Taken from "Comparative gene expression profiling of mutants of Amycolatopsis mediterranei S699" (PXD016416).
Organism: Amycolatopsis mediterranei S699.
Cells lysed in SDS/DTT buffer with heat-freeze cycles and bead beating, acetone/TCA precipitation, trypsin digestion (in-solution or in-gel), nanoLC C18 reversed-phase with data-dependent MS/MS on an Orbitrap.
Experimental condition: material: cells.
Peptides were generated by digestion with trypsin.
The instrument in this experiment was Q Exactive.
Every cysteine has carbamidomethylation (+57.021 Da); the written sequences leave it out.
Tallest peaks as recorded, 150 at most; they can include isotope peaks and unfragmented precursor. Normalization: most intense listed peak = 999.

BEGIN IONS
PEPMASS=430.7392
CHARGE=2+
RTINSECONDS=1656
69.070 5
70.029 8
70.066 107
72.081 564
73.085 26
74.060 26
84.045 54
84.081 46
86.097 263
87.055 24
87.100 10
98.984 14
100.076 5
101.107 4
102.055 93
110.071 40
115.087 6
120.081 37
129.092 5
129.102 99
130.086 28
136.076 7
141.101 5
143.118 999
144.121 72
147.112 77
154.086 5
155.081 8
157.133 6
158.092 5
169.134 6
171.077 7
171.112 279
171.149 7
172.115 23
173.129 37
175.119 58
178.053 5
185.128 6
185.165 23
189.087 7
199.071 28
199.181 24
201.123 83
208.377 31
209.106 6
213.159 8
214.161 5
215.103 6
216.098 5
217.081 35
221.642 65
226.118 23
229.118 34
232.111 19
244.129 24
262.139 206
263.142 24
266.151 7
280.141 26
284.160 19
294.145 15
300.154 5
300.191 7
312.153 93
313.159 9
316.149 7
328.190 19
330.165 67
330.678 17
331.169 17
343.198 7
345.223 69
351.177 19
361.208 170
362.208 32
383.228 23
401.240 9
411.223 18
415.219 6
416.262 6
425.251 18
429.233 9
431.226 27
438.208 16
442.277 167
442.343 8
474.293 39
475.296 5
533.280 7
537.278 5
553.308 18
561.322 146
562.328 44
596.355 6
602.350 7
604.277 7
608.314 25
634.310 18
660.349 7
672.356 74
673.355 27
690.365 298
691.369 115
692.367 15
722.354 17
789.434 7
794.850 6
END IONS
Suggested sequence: AVESIVDK
Probability correct: 99%
Chemical formula: C37H65N9O14
Calculated monoisotopic mass: 859.4651 Da
Mass error: -1.5 ppm
Share of listed intensity explained: 79%
Backbone bonds with an ion: 7 of 7
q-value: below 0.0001
Protein match: PA containing protein (RAM_04395, A0A9R0U696)
Organism: Amycolatopsis mediterranei
Observed mass: 859.464 Da
Stretches of unproven order: none
Fragment assignments:
y1	147.112
y2	262.139
y3	361.208
y4	474.293
y5	561.322
y6	690.365
y7	789.434
b2	171.112
b3	300.154
y1-H2O	129.102
y1-NH3	130.086
y2-H2O	244.129
y3-H2O	343.198
y6-H2O	672.356
a2	143.118
internal SI-CO	173.129
internal IV-CO	185.165
internal ES-CO	189.087
internal ES-H2O	199.071
internal SI	201.123
internal IV	213.159
internal VD	215.103
internal ES	217.081
internal VE	229.118
internal SIV	300.191
internal ESI-H2O	312.153
internal VES	316.149
internal ESI	330.165
internal SIVD	415.219
internal VESI	429.233
immonium V	72.081
immonium E-H2O	84.045
immonium K-NH3	84.081
immonium L/I	86.097
immonium K	101.107
immonium E	102.055
immonium V isotope	73.085
immonium L/I isotope	87.100
a2 isotope	144.121
b2 isotope	172.115
y2 isotope	263.142
internal ESI-H2O isotope	313.159
internal ESI isotope	331.169
y3 isotope	362.208
y4 isotope	475.296
y5 isotope	562.328
y6-H2O isotope	673.355
y6 isotope	691.369
y6 2nd isotope	692.367